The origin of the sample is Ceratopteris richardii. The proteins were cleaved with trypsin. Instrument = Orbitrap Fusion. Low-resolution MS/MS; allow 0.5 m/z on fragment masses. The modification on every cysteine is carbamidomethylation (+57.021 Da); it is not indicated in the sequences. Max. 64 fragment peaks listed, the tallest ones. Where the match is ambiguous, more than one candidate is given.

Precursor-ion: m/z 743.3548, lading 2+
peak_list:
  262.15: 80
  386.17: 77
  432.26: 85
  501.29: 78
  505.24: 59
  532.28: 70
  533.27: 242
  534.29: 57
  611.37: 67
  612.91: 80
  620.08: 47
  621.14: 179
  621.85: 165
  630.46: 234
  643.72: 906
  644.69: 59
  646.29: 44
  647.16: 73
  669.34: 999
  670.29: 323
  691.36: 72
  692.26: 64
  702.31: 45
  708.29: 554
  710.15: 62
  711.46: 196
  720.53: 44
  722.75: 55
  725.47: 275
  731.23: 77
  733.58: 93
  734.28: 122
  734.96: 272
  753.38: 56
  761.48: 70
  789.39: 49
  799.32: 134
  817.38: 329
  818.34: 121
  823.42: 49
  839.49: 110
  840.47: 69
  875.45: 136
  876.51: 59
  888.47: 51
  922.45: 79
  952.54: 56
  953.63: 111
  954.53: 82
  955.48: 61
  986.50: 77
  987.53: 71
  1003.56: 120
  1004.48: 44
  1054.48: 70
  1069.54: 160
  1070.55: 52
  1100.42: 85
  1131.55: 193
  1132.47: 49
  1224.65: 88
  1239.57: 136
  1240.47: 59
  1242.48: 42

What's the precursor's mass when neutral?
Result 1484.695 Da; calc: (m/z − 1.00728) × 2.

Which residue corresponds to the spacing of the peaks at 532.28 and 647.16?
The spacing of 114.88 matches aspartate (D), whose residue mass is 115.03.

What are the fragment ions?
386.17 is y3, 501.29 is y4, 669.34 is y6, 839.49 is y8, 1069.54 is y10, 1239.57 is y12, 532.28 is b5, 647.16 is b6, 817.38 is b8, 1100.42 is b11, 799.32 is b8-H2O, 789.39 is a8, 734.28 is parent-H2O++, 670.29 is y6 iso1, 818.34 is b8 iso1, 840.47 is y8 iso1, 1070.55 is y10 iso1, 1240.47 is y12 iso1

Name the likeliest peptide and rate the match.
M[+15.9949]VGLDDGLPADNPR
Confidence in the match: 99%

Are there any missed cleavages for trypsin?
Zero missed sites.

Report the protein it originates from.
Glycosyltransferase (KP509_19G060800, A0A8T2SLL1), residues 94 to 107.